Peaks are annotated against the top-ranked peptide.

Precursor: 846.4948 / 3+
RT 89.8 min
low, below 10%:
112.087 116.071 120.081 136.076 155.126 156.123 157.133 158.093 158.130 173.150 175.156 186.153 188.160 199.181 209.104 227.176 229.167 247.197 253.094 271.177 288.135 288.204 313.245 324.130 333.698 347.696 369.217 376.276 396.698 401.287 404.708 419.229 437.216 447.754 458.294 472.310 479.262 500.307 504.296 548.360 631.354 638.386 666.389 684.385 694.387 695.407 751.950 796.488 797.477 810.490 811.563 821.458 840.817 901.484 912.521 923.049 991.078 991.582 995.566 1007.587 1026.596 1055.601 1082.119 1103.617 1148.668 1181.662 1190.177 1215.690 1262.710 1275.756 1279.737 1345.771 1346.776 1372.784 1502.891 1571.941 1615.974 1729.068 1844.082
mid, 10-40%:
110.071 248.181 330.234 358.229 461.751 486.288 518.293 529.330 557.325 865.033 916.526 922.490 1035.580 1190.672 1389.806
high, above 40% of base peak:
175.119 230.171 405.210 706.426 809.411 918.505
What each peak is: y1 +R at 175.12, y2 +L at 288.20, y3 +L at 401.29, y4 +F at 548.36, y6 +GT at 706.43, y7 +D at 821.46, y8 +P at 918.51, y9 +K[TMT6plex] at 1275.76, y9²⁺ at 638.39, y10 +N at 1389.81, y10²⁺ at 695.41, y11 +I at 1502.89, y11²⁺ at 751.95, y12 +L at 1615.97, y13 +L at 1729.07, y13²⁺ at 865.03, y14 +D at 1844.08, y15²⁺ +H at 991.08, y16²⁺ +A at 1026.60, b1 +[TMT6plex]-Q at 358.23, b2 +Q at 486.29, b3 +A at 557.33, b4 +H at 694.39, b4²⁺ at 347.70, b5 +D at 809.41, b5²⁺ at 405.21, b6 +L at 922.49, b6²⁺ at 461.75, b7 +L at 1035.58, b7²⁺ at 518.29, b8 +I at 1148.67, b9 +N at 1262.71, b10²⁺ +K[TMT6plex] at 810.49, b12²⁺ +PD at 916.53, b14²⁺ +GT at 995.57, y1-NH3 at 158.09, y2-NH3 at 271.18, y8-NH3 at 901.48, y10-NH3 at 1372.78, y17-NH3²⁺ at 1082.12, b5-NH3²⁺ at 396.70, a1 at 330.23, a2 at 458.29, a3 at 529.33, a4 at 666.39, a7 at 1007.59, prec-NH3³⁺ at 840.82, internal LL-CO at 199.18, internal AH at 209.10, internal LL at 227.18, internal HD at 253.09, internal AHD at 324.13, internal GTFL at 419.23, internal AHDL at 437.22, internal NK[TMT6plex] at 472.31, internal HDLL at 479.26, internal NK[TMT6plex]PD at 684.39, imm H at 110.07, imm R-NH3 at 112.09, imm F at 120.08, cleaved tag at 230.17, y15²⁺ M+1 at 991.58
First choice: [TMT6plex]-QQAHDLLINK[TMT6plex]PDGTFLLR
Probability correct: 99%
Competing matches: -
Formula: C109[13C]8H191N29[15N]2O31 | Intensity explained: 83% | Bonds covered: 16 of 17 | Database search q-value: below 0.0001

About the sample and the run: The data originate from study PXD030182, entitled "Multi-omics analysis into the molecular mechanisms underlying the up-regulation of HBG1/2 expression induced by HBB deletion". Organism(s): Homo sapiens. Experimental condition: strain: HUDEP2; material: cells; mixed conditions: wild type and HBB knockout. Digestion protease: trypsin. The instrument in this experiment was LTQ Orbitrap; ions were fragmented by HCD.